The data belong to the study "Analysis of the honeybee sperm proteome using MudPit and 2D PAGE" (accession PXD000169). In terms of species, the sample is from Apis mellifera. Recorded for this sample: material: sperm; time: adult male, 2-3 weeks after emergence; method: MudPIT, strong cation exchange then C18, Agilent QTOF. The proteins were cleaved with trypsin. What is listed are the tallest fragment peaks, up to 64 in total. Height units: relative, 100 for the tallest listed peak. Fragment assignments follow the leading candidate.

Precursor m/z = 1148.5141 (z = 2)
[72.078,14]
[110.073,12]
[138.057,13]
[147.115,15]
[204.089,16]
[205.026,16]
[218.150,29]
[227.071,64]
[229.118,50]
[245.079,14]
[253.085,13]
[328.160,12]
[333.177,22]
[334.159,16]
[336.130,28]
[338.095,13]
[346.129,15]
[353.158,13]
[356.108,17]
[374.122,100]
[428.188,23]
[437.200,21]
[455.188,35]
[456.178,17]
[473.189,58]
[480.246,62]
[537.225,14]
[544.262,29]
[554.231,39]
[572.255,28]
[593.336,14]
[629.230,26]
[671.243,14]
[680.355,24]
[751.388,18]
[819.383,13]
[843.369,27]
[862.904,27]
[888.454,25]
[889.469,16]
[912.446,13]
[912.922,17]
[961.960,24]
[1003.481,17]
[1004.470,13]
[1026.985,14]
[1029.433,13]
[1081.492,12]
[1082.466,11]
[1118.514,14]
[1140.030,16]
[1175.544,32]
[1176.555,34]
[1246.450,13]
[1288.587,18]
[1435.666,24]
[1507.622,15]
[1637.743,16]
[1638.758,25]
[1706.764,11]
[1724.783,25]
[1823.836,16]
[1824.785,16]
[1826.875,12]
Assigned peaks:
y1 +K 147.115
y2 +A 218.150
y3 +D 333.177
y4 +F 480.246
y5 +I 593.336
y6 +S 680.355
y7 +A 751.388
y8 +H 888.454
y9 +D 1003.481
y10 +D 1118.514
y11 +G 1175.544
y12 +I 1288.587
y13 +F 1435.666
y15 +SD 1637.743
y15 2+ 819.383
y16 +S 1724.783
y16 2+ 862.904
y17 +V 1823.836
y17 2+ 912.446
y18 2+ +V 961.960
b2 +ED 245.079
b3 +E 374.122
b4 +V 473.189
b5 +V 572.255
y16-H2O 1706.764
b2-H2O 227.071
b3-H2O 356.108
b4-H2O 455.188
b5-H2O 554.231
a3 346.129
a5 544.262
precursor-NH3 2+ 1140.030
internal EV 229.118
Imm-V 72.078
Imm-H 110.073
y8 M+1 889.469
y9 M+1 1004.470
y11 M+1 1176.555
y15 M+1 1638.758
Suggested sequence: EDEVVSSDFIGDDHASIFDAK
Estimated confidence: firm, 99%
Also possible: n/a
Modifications: none
Molecular formula: C99H146N24O39
Mass error: -1.9 ppm
Bonds covered: 18 of 20
Protein match: Glyceraldehyde-3-phosphate dehydrogenase (410122, A0A088AHC8)
Protein's organism: Apis mellifera
Peptide ends: one end was not made by the enzyme